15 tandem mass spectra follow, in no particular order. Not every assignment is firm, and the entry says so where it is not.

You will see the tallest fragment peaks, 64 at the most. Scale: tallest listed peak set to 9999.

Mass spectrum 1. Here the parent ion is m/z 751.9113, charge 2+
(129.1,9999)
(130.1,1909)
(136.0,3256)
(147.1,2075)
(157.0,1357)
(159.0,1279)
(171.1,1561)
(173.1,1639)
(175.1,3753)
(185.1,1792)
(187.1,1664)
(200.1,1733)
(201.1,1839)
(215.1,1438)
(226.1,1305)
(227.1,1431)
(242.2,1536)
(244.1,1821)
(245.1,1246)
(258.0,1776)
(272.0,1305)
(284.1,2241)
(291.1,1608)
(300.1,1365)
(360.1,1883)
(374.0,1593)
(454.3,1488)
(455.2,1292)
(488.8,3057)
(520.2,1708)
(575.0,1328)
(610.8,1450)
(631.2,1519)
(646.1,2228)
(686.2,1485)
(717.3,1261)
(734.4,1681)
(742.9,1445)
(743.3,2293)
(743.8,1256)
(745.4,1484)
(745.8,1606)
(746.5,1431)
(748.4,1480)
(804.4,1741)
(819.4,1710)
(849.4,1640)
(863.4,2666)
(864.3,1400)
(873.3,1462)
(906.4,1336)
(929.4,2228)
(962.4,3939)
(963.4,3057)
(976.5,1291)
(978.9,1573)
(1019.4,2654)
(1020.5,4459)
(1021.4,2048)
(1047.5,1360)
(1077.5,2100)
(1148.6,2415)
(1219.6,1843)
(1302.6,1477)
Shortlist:
- GILAADE(me)STGSIAKR, probability 85%
Mods: methylation on E7; Monoisotopic mass: 1501.8100 Da
Fragment ions: 157.0 y1-H2O+; 171.1 b2+; 175.1 y1+; 284.1 b3+; 575.0 y11++; 631.2 y6+; 742.9 precursor-H2O++; 819.4 y8+; 929.4 b10+; 962.4 y9+; 963.4 y9+ isotope; 1077.5 y10+; 1148.6 y11+; 1219.6 y12+

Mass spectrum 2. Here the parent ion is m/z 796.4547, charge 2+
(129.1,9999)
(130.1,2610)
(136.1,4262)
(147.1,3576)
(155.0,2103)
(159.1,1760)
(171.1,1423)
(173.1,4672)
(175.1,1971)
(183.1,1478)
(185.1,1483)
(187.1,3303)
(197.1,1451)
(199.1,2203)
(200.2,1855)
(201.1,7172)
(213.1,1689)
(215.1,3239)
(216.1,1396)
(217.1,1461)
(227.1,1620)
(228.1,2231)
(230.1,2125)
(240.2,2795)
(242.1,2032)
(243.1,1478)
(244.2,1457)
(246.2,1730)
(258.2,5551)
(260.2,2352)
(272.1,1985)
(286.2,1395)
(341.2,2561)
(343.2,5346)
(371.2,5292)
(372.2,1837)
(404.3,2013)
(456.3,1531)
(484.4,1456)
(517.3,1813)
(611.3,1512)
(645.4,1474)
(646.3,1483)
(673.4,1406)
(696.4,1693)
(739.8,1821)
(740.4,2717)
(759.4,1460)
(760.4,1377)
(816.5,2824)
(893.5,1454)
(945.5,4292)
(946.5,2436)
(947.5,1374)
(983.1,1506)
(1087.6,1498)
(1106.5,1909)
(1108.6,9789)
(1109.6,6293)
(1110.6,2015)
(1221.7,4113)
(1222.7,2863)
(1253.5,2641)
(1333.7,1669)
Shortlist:
- ISGLIYEE(me)TRGVLK, probability 80%
- ISGLIYEETR(me)GVLK, probability 5%
Fragment ions (first sequence): 129.1 y1-H2O+; 136.1 imm. Y; 147.1 y1+; 173.1 a2+; 183.1 b2-H2O+; 201.1 b2+; 230.1 a3+; 240.2 b3-H2O+; 242.1 y2-H2O+; 258.2 b3+; 260.2 y2+; 341.2 y3-H2O+; 343.2 a4+; 371.2 b4+; 372.2 b4+ isotope; 456.3 a5+; 484.4 b5+; 611.3 y10++; 673.4 y6+; 696.4 y12++; 816.5 y7+; 945.5 y8+; 946.5 y8+ isotope; 1108.6 y9+; 1109.6 y9+ isotope; 1221.7 y10+; 1222.7 y10+ isotope

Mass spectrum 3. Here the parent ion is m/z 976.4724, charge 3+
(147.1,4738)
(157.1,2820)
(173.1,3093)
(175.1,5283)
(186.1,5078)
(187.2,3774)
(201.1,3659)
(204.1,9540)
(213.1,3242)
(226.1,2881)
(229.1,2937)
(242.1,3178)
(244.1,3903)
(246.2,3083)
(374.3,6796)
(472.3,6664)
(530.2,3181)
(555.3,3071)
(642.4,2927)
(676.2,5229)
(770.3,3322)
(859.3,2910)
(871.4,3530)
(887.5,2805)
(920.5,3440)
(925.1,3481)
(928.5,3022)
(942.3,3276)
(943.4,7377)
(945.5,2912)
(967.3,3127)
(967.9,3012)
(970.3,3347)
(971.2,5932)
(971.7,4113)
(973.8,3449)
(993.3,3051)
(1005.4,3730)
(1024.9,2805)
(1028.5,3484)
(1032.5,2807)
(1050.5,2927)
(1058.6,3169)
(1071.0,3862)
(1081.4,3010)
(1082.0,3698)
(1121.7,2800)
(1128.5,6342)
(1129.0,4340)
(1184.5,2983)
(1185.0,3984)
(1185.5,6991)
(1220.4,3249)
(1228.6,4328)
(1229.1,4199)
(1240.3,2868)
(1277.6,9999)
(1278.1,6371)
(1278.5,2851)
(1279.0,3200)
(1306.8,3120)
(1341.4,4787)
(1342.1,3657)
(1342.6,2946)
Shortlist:
- RAEDGSVIDYELIDQ(deam)DARDLYDAGVK, probability 50%
Fragment ions: 147.1 y1+; 229.1 y2-NH3+; 246.2 y2+; 374.3 y4+; 472.3 b4+ or b9++; 943.4 b9+; 993.3 y17++; 1024.9 b18++; 1050.5 y18++; 1082.0 b19++; 1220.4 b21++; 1228.6 y22++; 1277.6 b22++

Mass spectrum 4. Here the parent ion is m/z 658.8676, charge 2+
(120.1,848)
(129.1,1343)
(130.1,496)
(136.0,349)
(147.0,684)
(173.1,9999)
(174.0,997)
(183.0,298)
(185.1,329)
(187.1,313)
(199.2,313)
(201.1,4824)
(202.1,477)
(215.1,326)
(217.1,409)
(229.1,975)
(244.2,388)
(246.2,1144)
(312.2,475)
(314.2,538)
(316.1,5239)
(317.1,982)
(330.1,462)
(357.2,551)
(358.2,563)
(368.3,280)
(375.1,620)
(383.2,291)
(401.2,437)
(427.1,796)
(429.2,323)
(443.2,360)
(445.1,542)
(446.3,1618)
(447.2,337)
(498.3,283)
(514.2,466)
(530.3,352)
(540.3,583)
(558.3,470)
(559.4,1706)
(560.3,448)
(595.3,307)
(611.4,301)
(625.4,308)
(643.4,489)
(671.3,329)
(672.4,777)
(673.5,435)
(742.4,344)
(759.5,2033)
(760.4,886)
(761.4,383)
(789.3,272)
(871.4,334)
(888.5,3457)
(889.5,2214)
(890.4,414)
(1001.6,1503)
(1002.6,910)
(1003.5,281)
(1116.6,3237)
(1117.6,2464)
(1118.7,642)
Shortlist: no confident match

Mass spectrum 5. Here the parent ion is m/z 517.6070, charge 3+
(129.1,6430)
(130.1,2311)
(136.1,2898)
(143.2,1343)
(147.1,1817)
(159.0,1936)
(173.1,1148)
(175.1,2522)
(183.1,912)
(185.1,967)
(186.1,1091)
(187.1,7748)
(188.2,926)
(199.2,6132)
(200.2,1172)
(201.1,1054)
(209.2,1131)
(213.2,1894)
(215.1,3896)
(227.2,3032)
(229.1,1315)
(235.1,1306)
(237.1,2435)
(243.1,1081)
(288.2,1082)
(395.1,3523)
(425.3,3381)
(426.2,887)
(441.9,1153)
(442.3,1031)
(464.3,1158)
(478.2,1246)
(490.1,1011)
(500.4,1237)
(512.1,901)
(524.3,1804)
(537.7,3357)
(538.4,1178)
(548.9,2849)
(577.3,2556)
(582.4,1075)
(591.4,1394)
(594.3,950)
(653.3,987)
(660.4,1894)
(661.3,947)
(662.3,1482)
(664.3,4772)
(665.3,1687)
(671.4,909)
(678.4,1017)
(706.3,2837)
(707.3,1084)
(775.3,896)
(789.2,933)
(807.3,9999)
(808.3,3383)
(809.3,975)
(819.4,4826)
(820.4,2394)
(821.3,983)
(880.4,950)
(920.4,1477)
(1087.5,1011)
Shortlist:
- KVHVGDEDFVHLR, probability 90%
Mods: none; Monoisotopic mass: 1549.8001 Da
Fragment ions: 175.1 y1+; 183.1 b3++; 213.2 y3++ or b6+++; 288.2 y2+; 425.3 y3+; 426.2 y3+ isotope; 464.3 b4+; 524.3 y4+; 594.3 y10++; 653.3 y5-H2O+ or y11-H2O++; 662.3 y11++; 671.4 y5+; 880.4 b8+; 1087.5 y9+

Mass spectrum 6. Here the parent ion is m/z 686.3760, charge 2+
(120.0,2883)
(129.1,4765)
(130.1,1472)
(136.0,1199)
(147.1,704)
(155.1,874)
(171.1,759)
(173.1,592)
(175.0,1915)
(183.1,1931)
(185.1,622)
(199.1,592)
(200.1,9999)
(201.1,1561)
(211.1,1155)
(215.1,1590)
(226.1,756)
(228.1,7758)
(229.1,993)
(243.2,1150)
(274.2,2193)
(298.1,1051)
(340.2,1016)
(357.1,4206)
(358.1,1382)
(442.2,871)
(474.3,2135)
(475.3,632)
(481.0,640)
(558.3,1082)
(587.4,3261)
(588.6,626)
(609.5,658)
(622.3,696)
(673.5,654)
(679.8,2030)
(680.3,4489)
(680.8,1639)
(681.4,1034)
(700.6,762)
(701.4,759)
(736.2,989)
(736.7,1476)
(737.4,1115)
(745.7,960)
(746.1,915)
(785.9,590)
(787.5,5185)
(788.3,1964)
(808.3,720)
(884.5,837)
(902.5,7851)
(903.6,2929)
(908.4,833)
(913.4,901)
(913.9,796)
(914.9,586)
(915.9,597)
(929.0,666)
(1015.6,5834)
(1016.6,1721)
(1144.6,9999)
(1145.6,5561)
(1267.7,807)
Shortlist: unknown

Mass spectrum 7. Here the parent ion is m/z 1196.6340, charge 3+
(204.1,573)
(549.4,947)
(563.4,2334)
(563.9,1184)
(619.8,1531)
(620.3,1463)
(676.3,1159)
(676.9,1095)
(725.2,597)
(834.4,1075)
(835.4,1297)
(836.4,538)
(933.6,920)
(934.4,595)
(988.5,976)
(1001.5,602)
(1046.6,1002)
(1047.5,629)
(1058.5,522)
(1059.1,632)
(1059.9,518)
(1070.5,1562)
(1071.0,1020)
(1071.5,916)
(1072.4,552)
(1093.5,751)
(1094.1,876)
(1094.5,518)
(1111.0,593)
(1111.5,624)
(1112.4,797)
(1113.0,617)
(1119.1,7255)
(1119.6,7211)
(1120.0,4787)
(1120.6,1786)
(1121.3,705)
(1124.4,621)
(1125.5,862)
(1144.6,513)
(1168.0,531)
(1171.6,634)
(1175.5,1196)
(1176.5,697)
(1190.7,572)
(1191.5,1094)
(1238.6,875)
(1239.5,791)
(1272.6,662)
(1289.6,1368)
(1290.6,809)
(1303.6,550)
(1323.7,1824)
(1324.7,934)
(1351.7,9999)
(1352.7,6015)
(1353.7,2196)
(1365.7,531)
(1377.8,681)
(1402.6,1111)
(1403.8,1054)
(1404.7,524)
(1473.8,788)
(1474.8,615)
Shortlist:
- SGNTFRPEVHLLPPPSEE(me)LALNELVTLTC(cam)LAR, probability 20%
- SGNTFRPEVHLLPPPSE(me)ELALNELVTLTC(cam)LAR, probability 20%
Fragment ions (first sequence): 563.4 b10++; 619.8 b11++; 620.3 y5+; 676.3 b12++; 834.4 y7+; 933.6 y8+; 934.4 y8+ isotope; 988.5 b9+; 1001.5 b18++; 1046.6 y9+; 1047.5 y9+ isotope; 1058.5 b19++; 1070.5 y19++; 1093.5 b20++; 1119.1 y20++; 1125.5 b10+; 1175.5 y10+ or y21++; 1190.7 precursor-H2O+++; 1238.6 b11+; 1239.5 b11+ isotope; 1272.6 y11-NH3+; 1289.6 y11+; 1290.6 y11+ isotope; 1323.7 a12+; 1351.7 b12+; 1352.7 b12+ isotope; 1377.8 b25++; 1402.6 y12+; 1403.8 y12+ isotope; 1473.8 y13+; 1474.8 y13+ isotope

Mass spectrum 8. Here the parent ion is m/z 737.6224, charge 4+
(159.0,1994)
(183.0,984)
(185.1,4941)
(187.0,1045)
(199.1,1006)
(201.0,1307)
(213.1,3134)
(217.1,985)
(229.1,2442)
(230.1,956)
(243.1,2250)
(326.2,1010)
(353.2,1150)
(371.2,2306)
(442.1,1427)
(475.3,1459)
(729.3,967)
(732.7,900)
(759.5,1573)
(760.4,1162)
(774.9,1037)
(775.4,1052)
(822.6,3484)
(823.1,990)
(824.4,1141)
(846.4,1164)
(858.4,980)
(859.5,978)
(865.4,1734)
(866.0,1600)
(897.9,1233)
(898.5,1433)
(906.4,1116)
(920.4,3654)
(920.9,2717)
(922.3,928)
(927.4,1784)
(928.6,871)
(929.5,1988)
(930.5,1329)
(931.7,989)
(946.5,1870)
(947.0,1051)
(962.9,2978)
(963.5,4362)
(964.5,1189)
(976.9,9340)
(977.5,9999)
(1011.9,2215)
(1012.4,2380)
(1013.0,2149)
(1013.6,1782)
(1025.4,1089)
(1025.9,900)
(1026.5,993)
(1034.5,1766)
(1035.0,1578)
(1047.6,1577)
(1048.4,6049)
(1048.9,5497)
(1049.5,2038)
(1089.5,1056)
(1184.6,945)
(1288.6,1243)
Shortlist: unidentified

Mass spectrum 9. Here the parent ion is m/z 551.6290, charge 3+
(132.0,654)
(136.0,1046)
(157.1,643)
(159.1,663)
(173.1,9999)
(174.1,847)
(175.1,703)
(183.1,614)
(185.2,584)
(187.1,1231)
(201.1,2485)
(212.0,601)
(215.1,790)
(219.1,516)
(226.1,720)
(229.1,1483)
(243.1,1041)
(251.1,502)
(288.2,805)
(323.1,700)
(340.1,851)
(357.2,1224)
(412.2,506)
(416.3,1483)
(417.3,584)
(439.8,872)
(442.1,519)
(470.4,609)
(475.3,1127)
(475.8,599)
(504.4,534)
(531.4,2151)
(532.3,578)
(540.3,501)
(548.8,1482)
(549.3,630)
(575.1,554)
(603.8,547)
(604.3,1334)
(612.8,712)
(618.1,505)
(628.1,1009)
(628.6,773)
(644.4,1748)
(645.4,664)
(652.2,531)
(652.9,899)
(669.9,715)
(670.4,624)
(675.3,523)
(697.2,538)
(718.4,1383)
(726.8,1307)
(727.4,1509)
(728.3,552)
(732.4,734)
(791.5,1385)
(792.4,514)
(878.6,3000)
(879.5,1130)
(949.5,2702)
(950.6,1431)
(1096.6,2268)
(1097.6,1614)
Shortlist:
- SLNNQFASFIDK(me)VR, probability 65%
- SLNNQFASFIDKVR(me), probability 15%
- SLNNQFASFID(me)KVR, probability 5%
Fragment ions (first sequence): 157.1 y1-H2O+; 173.1 a2+; 183.1 b2-H2O+; 201.1 b2+; 412.2 b4-NH3+; 416.3 y3+; 417.3 y3+ isotope; 439.8 y7++; 475.3 y8++; 531.4 y4+; 532.3 y4+ isotope; 548.8 y9++; 612.8 y10++; 644.4 y5+; 645.4 y5+ isotope; 669.9 y11++; 718.4 y12-NH3++ or y12-H2O++; 726.8 y12++; 791.5 y6+; 792.4 y6+ isotope; 878.6 y7+; 879.5 y7+ isotope; 949.5 y8+; 950.6 y8+ isotope; 1096.6 y9+; 1097.6 y9+ isotope

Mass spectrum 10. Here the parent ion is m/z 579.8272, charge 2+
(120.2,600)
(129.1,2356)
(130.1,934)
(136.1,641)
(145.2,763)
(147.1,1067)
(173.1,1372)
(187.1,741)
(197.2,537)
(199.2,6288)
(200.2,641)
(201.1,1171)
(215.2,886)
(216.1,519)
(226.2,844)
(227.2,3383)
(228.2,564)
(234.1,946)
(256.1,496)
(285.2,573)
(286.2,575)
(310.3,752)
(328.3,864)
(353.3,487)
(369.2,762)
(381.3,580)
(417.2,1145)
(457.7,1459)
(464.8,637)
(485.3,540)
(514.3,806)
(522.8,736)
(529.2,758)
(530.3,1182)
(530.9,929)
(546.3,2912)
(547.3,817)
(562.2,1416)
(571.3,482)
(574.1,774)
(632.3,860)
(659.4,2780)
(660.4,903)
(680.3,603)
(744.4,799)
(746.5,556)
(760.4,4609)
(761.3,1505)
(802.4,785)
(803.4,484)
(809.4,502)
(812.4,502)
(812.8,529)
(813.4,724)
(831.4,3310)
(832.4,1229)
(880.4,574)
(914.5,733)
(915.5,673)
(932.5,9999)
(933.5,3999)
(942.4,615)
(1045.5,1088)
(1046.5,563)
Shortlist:
- ILTATIENNR(me), probability 70%
- ILTATIE(me)NNR, probability 20%
Fragment ions (first sequence): 199.2 a2+; 227.2 b2+; 285.2 y2-H2O+; 286.2 y2-NH3+; 310.3 b3-H2O+; 328.3 b3+; 381.3 b4-H2O+; 417.2 y3+; 457.7 y8-H2O++; 514.3 y9-H2O++; 529.2 y4-NH3+; 546.3 y4+; 547.3 y4+ isotope; 659.4 y5+; 660.4 y5+ isotope; 760.4 y6+; 761.3 y6+ isotope; 813.4 y7-H2O+; 831.4 y7+; 832.4 y7+ isotope; 914.5 y8-H2O+; 932.5 y8+; 933.5 y8+ isotope; 1045.5 y9+; 1046.5 y9+ isotope

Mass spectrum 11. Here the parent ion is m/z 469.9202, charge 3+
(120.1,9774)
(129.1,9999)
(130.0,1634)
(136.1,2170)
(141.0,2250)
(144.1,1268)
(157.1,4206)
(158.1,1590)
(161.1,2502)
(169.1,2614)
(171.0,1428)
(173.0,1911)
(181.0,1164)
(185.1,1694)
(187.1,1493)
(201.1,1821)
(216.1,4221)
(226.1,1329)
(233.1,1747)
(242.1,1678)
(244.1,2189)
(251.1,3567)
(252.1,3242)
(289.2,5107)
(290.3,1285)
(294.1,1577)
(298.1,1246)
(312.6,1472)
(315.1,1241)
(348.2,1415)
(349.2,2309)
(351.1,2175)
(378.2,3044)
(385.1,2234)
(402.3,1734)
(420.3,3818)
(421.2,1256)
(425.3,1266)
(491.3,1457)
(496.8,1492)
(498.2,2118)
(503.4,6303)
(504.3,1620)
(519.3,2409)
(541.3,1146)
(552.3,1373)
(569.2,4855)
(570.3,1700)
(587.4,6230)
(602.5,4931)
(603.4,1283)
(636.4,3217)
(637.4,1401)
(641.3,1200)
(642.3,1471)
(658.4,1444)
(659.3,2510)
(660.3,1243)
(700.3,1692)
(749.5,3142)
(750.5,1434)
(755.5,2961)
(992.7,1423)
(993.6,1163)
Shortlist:
- TNAENEFVTIK(me)K, probability 90%
Mods: methylation on K11; Monoisotopic mass: 1406.7405 Da
Fragment ions: 120.1 imm. F; 129.1 y1-H2O+; 216.1 b2+; 289.2 y2+; 402.3 y3+; 496.8 y8++; 503.4 y4+; 504.3 y4+ isotope; 602.5 y5+; 603.4 y5+ isotope; 641.3 b6-H2O+; 659.3 b6+; 660.3 b6+ isotope; 749.5 y6+; 750.5 y6+ isotope; 992.7 y8+

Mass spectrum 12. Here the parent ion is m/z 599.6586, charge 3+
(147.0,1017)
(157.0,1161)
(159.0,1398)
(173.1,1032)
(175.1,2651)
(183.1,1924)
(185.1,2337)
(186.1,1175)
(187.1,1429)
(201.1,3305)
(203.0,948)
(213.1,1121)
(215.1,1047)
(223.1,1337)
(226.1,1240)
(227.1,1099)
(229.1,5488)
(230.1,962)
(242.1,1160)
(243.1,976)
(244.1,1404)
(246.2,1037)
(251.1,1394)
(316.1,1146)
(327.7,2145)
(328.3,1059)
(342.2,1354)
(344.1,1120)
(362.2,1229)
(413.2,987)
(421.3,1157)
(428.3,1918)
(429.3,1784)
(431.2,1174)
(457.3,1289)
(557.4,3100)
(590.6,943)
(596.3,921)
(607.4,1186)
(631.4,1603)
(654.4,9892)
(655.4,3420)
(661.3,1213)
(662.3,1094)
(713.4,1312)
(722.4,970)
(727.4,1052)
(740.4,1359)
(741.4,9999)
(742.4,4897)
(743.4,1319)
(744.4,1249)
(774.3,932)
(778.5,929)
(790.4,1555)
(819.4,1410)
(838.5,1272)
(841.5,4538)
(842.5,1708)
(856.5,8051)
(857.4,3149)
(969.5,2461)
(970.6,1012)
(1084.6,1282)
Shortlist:
- HLEINPDHPIVE(me)TLR, probability 35%
Fragment ions: 175.1 y1+; 223.1 a2+; 251.1 b2+; 316.1 y5++; 362.2 b3-H2O+; 421.3 y7++; 596.3 y10++; 607.4 b5+; 631.4 y5+; 727.4 y6-NH3+; 744.4 y6+; 819.4 b7+; 841.5 y7+; 842.5 y7+ isotope

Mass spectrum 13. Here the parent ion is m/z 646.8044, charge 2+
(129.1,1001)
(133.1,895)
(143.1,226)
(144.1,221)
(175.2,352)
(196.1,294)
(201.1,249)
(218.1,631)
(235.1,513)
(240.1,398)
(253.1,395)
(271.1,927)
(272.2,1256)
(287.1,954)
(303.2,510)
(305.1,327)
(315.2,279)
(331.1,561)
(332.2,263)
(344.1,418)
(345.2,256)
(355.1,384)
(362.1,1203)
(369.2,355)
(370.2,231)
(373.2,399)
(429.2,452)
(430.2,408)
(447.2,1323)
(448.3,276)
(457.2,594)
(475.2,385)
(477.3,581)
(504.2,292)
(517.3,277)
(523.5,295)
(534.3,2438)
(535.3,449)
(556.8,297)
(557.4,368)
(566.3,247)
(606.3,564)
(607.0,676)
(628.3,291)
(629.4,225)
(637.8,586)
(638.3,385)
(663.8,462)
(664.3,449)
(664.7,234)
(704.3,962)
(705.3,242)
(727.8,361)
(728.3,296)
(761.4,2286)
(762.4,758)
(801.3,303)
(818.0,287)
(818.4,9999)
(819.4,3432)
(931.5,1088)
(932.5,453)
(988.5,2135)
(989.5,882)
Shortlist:
- GSC(cam)GIGGGIGGGSSR(me), probability 30%
Fragment ions: 287.1 b3-H2O+; 305.1 b3+; 344.1 b4-H2O+; 362.1 b4+; 447.2 a5+; 457.2 b5-H2O+; 475.2 b5+; 477.3 y5+; 504.2 a6+; 517.3 y6-NH3+; 534.3 y6+; 535.3 y6+ isotope; 628.3 b8-H2O+; 704.3 y8+; 705.3 y8+ isotope; 761.4 y9+; 762.4 y9+ isotope; 818.4 y10+; 819.4 y10+ isotope; 931.5 y11+; 932.5 y11+ isotope; 988.5 y12+; 989.5 y12+ isotope

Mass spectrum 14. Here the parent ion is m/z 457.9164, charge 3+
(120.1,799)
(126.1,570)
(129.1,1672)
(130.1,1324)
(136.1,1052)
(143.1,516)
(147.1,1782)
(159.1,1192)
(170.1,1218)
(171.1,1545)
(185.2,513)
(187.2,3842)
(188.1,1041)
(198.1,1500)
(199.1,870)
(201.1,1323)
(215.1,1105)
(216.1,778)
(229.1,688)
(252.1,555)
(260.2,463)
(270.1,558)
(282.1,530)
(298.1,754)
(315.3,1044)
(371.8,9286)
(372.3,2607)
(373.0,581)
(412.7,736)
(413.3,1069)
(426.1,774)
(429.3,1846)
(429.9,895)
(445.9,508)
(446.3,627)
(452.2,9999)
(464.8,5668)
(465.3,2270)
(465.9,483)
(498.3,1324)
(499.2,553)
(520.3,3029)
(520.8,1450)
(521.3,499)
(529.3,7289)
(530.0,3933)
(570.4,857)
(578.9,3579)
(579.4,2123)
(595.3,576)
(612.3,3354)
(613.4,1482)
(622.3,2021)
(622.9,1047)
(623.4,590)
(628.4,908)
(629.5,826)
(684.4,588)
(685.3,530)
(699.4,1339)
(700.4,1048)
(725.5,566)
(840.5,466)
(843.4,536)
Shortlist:
- QSVEADINGLR(me)R, probability 70%
- QSVEADINGLRR(me), probability 15%
Fragment ions (first sequence): 198.1 b2-H2O+; 298.1 b3-NH3+; 315.3 b3+; 371.8 y6++; 426.1 b4-H2O+; 429.3 y7++ or b8++; 452.2 precursor-H2O+++; 464.8 y8++; 498.3 y4-NH3+ or b5-NH3+; 529.3 y9++; 578.9 y10++; 612.3 y5-NH3+ or b6-H2O+; 622.3 y11++

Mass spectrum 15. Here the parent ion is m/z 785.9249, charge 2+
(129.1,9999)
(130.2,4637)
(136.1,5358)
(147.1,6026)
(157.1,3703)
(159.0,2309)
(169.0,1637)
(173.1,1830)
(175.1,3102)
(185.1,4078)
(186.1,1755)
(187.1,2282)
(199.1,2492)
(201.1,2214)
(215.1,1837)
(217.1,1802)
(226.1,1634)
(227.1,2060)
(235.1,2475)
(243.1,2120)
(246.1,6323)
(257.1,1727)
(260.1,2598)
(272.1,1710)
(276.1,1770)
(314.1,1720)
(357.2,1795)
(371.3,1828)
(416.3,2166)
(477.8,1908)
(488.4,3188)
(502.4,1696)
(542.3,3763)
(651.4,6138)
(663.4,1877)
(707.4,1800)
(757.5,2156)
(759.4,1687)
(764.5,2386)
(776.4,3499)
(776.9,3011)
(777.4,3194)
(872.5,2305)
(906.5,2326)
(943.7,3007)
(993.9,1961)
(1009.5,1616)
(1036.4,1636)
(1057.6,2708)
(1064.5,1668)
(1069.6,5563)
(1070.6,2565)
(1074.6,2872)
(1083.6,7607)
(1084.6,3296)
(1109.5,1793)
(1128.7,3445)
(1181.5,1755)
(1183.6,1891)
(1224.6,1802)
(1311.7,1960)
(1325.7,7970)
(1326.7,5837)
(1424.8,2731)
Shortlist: no confident match

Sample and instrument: Taxon: Homo sapiens. The digestion used trypsin. Fragments were measured at unit resolution, so match them within 0.5 m/z.